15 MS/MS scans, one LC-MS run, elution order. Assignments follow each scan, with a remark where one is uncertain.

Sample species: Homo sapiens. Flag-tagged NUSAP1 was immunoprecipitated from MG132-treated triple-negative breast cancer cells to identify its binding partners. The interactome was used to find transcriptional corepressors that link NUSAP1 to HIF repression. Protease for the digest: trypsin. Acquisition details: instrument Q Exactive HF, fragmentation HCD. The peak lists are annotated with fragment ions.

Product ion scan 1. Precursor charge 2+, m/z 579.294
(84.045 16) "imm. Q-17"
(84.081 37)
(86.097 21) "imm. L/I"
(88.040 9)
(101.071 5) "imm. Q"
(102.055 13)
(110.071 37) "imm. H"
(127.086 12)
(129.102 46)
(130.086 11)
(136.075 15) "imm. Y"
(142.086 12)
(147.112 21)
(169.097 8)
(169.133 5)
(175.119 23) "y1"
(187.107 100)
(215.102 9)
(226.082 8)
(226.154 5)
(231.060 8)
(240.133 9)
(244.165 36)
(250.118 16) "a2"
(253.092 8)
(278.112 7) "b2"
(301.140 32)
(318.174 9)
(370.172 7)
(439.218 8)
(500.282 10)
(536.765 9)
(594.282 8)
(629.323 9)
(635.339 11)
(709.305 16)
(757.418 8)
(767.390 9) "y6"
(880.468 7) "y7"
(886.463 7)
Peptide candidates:
#1 NYLNQHVNR, 40%

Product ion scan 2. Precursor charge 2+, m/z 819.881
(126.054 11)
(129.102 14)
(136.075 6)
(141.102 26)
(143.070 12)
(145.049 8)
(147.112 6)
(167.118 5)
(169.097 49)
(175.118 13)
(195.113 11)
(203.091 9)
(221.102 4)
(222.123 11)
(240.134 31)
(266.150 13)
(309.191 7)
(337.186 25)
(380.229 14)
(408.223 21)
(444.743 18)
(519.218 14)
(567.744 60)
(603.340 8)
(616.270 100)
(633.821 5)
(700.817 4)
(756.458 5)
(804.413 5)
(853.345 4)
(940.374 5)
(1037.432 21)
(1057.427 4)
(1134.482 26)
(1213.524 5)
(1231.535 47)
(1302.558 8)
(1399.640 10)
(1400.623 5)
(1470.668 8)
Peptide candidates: unknown

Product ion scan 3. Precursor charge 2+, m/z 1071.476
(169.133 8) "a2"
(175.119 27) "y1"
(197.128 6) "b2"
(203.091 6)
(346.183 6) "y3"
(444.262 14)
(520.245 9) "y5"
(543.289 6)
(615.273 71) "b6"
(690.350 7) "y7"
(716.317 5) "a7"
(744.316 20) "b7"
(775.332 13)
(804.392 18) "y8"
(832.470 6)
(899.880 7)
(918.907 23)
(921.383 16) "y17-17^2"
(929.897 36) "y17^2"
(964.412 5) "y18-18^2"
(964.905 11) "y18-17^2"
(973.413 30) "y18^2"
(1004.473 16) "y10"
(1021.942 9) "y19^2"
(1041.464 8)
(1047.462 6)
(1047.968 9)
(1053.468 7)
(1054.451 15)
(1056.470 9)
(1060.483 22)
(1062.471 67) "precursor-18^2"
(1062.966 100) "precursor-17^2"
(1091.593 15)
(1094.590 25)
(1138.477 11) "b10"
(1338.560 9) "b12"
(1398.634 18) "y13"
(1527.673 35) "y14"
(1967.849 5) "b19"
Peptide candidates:
#1 VPSPPDEHQEAENAVSSGNR with a sodium ion in place of a proton (+21.982 Da) (unlocalised), 90%
Protein match: Nucleolar and spindle-associated protein 1 (NUSAP1, Q9BXS6)
Organism: Homo sapiens

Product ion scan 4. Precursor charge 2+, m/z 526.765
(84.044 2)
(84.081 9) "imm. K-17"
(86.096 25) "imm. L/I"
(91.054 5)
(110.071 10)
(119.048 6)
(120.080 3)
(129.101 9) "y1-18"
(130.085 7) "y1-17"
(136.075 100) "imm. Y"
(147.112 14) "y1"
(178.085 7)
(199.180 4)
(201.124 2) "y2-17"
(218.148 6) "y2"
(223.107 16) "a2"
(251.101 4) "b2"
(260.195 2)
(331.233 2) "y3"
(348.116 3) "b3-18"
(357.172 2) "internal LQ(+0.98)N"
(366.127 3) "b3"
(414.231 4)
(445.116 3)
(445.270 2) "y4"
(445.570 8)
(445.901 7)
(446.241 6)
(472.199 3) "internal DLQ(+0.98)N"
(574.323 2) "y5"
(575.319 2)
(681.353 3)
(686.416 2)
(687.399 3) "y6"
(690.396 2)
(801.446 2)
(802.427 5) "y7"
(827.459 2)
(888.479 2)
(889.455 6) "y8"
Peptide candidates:
#1 YSDLQ(+0.98)NLAK, 65%
#2 YSDLQN(+0.98)LAK, 30%
The doubt is over which residue is modified.
Protein match: Nucleolar and spindle-associated protein 1 (NUSAP1, Q9BXS6)
Organism: Homo sapiens

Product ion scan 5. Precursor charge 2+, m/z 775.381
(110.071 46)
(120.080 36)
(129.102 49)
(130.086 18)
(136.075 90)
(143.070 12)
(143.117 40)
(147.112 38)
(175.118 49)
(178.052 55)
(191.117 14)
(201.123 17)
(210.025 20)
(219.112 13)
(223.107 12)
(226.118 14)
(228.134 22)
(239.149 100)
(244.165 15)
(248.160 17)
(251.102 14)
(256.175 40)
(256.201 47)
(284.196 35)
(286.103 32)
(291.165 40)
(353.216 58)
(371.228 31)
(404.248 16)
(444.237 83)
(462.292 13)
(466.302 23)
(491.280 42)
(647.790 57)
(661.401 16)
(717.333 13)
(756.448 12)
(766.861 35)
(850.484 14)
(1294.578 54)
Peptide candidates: not identified

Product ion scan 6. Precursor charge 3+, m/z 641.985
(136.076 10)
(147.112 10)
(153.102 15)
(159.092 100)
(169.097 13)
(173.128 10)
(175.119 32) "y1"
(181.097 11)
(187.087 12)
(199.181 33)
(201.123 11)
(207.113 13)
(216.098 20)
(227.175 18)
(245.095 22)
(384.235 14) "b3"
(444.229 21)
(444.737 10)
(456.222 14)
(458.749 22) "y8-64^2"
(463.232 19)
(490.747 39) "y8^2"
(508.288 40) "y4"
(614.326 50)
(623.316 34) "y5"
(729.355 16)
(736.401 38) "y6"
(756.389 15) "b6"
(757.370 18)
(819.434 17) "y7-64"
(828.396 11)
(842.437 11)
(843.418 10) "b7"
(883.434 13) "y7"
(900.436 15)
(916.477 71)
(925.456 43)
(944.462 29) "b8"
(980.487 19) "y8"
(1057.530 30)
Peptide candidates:
#1 VQRPC(+71.04)TSTPM(+15.99)IDSFVR, 70%

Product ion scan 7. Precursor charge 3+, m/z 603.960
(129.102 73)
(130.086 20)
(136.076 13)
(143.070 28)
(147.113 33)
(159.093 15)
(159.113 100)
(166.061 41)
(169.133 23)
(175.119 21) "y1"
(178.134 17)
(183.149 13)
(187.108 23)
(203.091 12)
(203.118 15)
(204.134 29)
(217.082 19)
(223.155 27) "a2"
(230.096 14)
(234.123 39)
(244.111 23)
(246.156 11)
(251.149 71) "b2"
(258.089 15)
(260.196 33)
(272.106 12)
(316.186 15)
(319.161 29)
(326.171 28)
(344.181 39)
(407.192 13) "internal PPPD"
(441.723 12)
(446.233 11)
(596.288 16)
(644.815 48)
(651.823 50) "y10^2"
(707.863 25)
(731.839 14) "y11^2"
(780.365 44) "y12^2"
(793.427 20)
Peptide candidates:
#1 LHPC(+57.02)PPPDFFRPC(+71.04)R, 35%

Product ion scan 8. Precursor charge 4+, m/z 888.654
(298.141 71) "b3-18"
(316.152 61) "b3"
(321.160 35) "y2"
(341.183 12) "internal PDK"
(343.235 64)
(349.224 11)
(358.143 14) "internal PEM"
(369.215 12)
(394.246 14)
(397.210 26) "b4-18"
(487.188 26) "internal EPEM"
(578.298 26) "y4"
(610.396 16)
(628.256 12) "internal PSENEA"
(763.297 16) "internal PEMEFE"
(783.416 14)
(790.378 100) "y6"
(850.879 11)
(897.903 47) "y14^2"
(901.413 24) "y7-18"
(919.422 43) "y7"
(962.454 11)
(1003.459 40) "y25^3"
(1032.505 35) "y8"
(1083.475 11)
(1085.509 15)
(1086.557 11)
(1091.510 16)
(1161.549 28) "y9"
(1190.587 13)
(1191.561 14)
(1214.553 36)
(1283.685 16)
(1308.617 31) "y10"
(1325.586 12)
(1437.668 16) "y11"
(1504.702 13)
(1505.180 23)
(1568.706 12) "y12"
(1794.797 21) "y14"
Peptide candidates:
#1 VESVEPSENEASKELEPEMEFEIEPDKEC(+71.04)K, 40%

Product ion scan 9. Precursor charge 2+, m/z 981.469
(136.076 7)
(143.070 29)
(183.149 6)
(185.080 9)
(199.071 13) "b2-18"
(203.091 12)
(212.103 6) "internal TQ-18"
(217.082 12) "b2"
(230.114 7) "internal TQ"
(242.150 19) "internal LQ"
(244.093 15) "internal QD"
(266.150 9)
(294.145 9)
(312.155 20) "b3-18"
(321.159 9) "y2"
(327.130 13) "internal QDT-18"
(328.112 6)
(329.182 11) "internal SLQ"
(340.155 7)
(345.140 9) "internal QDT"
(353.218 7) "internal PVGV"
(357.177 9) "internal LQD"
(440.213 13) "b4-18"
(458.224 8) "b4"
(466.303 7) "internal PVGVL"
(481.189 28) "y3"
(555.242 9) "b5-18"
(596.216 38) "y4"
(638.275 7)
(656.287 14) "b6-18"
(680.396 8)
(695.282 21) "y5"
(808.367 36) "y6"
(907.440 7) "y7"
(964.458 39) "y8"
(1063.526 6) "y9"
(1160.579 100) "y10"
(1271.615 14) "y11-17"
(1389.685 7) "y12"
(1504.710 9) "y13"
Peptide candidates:
#1 ESLQDTQPVGVLVDC(+57.02)C(+71.04)K, 75%

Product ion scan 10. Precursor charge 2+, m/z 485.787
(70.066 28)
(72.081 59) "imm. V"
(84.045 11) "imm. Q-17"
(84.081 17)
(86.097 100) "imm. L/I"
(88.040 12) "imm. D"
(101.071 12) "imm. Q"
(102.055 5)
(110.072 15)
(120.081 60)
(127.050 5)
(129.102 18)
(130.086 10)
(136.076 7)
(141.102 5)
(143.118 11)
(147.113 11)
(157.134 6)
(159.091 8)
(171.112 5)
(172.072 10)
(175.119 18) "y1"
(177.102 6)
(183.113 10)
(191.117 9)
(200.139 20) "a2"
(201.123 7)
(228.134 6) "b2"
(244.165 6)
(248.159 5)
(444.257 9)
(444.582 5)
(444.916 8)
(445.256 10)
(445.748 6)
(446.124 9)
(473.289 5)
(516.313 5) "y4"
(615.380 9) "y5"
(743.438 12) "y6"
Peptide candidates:
#1 NLQVDLLR, 70%

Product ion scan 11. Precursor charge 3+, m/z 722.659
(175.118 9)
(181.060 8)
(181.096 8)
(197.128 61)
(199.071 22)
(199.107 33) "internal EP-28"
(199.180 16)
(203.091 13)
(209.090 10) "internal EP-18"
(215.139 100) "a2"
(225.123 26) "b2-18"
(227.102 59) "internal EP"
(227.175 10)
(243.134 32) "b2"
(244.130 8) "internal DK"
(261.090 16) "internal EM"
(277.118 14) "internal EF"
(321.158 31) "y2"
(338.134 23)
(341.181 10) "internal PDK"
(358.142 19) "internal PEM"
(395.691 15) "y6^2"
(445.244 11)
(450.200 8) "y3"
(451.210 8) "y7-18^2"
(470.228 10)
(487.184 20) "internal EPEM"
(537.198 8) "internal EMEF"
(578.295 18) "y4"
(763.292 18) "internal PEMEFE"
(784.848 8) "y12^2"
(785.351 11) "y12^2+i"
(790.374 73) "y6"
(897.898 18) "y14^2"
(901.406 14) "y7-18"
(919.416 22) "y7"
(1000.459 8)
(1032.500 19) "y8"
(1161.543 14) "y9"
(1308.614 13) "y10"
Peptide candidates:
#1 ELEPEMEFEIEPDKEC(+71.04)K, 75%

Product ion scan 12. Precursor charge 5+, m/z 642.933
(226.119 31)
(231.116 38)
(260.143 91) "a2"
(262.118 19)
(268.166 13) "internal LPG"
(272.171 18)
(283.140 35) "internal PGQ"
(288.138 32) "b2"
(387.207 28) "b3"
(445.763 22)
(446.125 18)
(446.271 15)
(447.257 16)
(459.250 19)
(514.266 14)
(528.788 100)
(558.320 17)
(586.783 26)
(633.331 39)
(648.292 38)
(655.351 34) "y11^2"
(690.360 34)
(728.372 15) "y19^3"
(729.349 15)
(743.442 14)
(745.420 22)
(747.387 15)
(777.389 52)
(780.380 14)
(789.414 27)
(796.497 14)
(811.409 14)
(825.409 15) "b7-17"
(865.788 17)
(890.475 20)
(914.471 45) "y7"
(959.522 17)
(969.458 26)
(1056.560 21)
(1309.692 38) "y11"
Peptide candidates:
#1 C(+71.04)IVMVPQWGTHQTVHLPGQLPQHEYLK, 40%

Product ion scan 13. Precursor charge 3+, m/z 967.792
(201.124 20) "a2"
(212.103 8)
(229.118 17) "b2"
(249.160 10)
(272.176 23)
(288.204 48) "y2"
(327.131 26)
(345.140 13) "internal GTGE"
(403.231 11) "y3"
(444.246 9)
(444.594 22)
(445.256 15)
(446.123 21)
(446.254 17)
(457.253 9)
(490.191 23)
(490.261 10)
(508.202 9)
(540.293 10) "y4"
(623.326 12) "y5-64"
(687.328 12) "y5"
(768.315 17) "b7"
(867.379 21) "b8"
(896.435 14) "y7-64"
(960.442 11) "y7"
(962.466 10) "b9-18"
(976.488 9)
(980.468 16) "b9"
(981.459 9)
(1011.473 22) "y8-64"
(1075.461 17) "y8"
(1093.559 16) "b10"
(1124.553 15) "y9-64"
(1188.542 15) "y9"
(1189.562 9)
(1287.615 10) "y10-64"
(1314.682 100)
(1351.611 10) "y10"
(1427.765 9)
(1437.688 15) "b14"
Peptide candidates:
#1 VEESGEHVILGTGELYLDC(+71.04)VM(+15.99)HDLR, 75%

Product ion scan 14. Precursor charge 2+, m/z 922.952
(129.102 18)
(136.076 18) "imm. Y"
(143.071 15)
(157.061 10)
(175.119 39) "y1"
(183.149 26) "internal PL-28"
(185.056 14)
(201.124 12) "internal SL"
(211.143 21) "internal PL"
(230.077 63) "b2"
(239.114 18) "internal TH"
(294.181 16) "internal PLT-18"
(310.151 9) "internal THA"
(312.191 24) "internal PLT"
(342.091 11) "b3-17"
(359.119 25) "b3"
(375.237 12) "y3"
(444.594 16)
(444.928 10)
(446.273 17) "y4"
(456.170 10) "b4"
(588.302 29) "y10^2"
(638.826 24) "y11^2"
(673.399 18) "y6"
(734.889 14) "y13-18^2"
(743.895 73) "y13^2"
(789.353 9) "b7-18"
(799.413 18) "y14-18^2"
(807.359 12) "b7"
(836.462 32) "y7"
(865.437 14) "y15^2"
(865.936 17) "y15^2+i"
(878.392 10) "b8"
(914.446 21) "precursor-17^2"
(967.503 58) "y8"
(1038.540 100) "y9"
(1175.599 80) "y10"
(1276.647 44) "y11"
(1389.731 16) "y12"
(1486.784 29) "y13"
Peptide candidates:
#1 N(+0.98)NEPLTHAMYNLASLR, 85%
#2 NN(+0.98)EPLTHAMYNLASLR, 10%
The doubt is over which residue is modified.
Modifications: deamidation on N1
Bonds covered: 13 of 15
Protein match: ATP-dependent RNA helicase DHX30 (DHX30, Q7L2E3)
Organism: Homo sapiens
Residues the ladder does not order: N11-L12, S14-L15

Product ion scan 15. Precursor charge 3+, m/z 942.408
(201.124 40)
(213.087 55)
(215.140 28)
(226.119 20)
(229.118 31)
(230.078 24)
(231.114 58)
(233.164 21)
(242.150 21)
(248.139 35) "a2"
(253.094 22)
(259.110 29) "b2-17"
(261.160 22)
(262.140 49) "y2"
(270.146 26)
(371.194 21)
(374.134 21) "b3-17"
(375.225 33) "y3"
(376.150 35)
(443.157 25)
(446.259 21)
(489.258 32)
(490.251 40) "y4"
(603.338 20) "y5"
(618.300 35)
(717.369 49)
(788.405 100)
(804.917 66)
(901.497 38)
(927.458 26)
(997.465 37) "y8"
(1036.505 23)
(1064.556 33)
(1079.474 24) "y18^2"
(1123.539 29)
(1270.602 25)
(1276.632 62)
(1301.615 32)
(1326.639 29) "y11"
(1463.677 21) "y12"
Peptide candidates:
#1 QFDNYGEEFTMHDTIGC(+71.04)YLDIDK, 40%